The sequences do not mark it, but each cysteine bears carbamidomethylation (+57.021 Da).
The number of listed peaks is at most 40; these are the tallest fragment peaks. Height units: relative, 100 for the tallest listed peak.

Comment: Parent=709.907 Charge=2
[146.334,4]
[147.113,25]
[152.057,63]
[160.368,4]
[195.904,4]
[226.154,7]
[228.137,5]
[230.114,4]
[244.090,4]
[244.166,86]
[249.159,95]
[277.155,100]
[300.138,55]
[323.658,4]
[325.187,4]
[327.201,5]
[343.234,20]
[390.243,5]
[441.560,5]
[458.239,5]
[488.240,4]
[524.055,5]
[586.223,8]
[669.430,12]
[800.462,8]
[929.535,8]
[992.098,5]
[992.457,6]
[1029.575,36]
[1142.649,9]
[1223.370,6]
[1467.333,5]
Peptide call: LYLTQMVQVVPK
Confidence: 99%
Also possible: none close
Formula: C66H111N15O17S | Calculated mass: 1417.8003 Da | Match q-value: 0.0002 | Source protein: Serine/threonine-protein kinase SULU (kin-18, P46549) | Location: 812-823 | Taxon: Caenorhabditis elegans
Ion assignments: y1 = 147.113, y2-H2O = 226.154, int. VQ = 228.137, int. TQ = 230.114, y2 = 244.166, a2 = 249.159, b2 = 277.155, int. VQV = 327.201, y3 = 343.234, b3 = 390.243, y6 = 669.430, y9 = 1029.575

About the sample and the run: Sample species: Caenorhabditis elegans. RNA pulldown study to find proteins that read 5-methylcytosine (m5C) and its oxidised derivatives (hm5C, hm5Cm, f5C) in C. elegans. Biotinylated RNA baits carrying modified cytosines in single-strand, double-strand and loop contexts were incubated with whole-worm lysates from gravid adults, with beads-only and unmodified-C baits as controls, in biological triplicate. Recorded for this sample: material: whole worm lysate, RNA bait pulldown; time: gravid adult; medium: NGM plates with E. coli HB101. For digestion, trypsin was used. Instrument for these spectra: Q Exactive. Multiply charged fragments may be listed at their singly charged m/z, since the data were charge-deconvoluted.